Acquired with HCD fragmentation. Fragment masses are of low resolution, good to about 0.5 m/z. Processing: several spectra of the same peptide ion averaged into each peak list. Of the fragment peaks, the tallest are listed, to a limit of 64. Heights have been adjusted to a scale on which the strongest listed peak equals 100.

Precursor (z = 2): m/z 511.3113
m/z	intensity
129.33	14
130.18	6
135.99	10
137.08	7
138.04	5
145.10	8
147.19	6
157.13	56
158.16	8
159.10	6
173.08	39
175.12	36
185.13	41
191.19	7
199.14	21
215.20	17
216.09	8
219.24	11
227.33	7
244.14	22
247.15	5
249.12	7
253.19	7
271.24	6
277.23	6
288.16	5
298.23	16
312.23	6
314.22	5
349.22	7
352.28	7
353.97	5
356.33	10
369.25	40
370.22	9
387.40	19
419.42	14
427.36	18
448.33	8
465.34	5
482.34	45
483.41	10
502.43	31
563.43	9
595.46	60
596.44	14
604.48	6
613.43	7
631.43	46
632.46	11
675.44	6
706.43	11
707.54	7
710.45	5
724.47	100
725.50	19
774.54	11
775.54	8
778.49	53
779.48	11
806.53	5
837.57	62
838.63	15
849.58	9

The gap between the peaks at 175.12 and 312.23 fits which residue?
Taking the difference yields 137.11, in agreement with histidine (H), residue mass 137.06.

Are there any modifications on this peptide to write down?
No, none to report.

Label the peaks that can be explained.
175.12 = y1+, 312.23 = y2+, 369.25 = y3+, 482.34 = y4+, 595.46 = y5+, 724.47 = y6+, 837.57 = y7+, 419.42 = y7++, 185.13 = b2+, 298.23 = b3+, 427.36 = b4+, 710.45 = b7+, 352.28 = y3-NH3+, 465.34 = y4-NH3+, 706.43 = y6-H2O+, 157.13 = a2+ or y1-H2O+, 502.43 = precursor-H2O++, 370.22 = y3+ 13C, 483.41 = y4+ 13C, 596.44 = y5+ 13C, 725.50 = y6+ 13C, 838.63 = y7+ 13C

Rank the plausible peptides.
ALIEILGHR
Estimated confidence: 99%
Could also be: none in contention

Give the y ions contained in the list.
y1, y2, y3, y4, y5, y6 and y7.

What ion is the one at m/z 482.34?
Ion: y4+. m/z: 482.34. Corresponds to the last 4 residues (LGHR), charge 1+.

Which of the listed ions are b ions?
b2, b3, b4 and b7.